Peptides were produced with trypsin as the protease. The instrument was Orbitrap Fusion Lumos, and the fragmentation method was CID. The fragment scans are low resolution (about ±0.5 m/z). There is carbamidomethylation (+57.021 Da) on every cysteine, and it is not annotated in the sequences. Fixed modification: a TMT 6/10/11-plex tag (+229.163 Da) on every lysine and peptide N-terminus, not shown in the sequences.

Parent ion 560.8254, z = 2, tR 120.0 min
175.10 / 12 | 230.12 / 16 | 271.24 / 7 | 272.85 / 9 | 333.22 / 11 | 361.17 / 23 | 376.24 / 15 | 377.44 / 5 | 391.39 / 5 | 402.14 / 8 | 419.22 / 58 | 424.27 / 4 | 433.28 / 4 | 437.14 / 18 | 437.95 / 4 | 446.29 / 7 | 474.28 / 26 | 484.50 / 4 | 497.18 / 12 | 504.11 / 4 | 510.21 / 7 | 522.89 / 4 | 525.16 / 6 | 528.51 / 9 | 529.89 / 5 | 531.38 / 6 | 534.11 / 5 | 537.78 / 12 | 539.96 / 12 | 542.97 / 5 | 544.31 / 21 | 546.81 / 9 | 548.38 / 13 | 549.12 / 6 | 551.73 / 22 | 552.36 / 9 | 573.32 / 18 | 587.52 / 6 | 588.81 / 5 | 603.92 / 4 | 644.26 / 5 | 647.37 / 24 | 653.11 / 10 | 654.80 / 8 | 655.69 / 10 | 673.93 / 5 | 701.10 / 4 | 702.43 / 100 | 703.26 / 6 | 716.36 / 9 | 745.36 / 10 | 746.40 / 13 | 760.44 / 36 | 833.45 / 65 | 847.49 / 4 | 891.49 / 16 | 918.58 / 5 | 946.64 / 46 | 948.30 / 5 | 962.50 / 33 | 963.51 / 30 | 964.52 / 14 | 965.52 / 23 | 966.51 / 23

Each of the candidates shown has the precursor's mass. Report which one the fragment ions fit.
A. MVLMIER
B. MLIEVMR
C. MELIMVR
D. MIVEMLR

D, sequence MIVEMLR. b and y ions that find a matching peak: 6 for A, 9 for B, 6 for C and 11 for D.

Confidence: almost certain
Annotated peaks: y1 (175.10); y2-NH3 (271.24); a1 (333.22); b1 (361.17); y3-NH3 (402.14); y3 (419.22); a2 (446.29); b2 (474.28); y4 (548.38); prec-H2O++ (551.73); b3 (573.32); y5 (647.37); b4 (702.43); b4 isotope (703.26); y6 (760.44); b5 (833.45); a6 (918.58); b6 (946.64)